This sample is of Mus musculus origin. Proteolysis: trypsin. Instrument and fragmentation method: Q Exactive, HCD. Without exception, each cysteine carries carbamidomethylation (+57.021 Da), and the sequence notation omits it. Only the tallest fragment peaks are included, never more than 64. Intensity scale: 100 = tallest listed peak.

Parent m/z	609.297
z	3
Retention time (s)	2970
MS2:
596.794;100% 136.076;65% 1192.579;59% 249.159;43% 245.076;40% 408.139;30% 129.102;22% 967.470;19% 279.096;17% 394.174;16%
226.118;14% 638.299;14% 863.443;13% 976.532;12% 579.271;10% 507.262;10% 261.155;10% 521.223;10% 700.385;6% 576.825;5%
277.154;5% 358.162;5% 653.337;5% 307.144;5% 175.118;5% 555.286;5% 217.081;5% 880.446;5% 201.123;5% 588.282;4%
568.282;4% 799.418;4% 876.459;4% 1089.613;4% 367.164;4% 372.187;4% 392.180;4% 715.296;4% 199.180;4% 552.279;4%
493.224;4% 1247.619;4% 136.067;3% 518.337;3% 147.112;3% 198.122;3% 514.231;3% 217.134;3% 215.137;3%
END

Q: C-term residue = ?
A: That is lysine (K).

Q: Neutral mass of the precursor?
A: 1824.869 Da = 3 × (m/z − 1.00728).

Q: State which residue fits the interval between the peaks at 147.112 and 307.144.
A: The gap amounts to 160.032; the matching residue is cysteine (C) with carbamidomethylation at residue mass 160.031.

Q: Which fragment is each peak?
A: 147.11 is y(1) +K; 307.14 is y(2) +C; 394.17 is y(3) +S; 507.26 is y(4) +L; 638.30 is y(5) +M; 880.45 is y(6) +K[GG]; 967.47 is y(7) +S; 1192.58 is y(9) +PQ; 596.79 is y(9) 2+; 653.34 is y(10) 2+ +I; 277.15 is b(2) +IY; 392.18 is b(3) +D; 521.22 is b(4) +E; 129.10 is y(1)-H2O; 588.28 is y(9)-NH3 2+; 249.16 is a(2); 198.12 is internal PQ-CO; 201.12 is internal LS; 217.08 is internal DE-CO; 226.12 is internal PQ; 245.08 is internal DE; 279.10 is internal YD; 358.16 is internal DEI; 408.14 is internal YDE; 555.29 is internal PQSK[GG]; 136.08 is imm. Y

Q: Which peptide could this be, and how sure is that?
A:
1. IYDEIPQSK[GG]MLSCK | 99%